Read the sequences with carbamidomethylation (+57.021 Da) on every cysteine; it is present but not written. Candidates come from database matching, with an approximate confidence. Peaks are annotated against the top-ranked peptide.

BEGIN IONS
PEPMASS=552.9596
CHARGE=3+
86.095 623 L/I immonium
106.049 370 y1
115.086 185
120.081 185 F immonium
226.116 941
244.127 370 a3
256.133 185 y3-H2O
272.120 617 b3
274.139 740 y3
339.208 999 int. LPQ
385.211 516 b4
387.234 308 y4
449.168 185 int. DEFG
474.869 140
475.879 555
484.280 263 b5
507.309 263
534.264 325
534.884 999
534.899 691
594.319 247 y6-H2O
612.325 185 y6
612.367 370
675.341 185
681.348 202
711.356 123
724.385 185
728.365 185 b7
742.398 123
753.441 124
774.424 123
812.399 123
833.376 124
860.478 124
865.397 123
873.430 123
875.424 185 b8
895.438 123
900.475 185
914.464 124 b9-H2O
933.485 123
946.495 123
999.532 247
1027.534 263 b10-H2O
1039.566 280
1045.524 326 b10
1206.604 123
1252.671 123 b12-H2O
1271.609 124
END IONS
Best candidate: DGVLVDEFGLPQIPAS
Confidence in the match: high
Modifications: none | Molecular formula: C75H117N17O25 | Calculated monoisotopic mass: 1655.8407 Da | From protein: Charged multivesicular body protein 5 (CHMP5, Q9NZZ3) | Location: 204-219 | Protein's organism: Homo sapiens | Neutral mass: 1655.857 Da | Order taken from the database: D1-V3, D6-E7, G9-L10, P11-Q12, P14-A15

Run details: Organism of origin: Homo sapiens. Sample details: strain: TIG-120; material: dermal fibroblast cells. Cleavage enzyme: trypsin. The instrument used was TripleTOF 5600.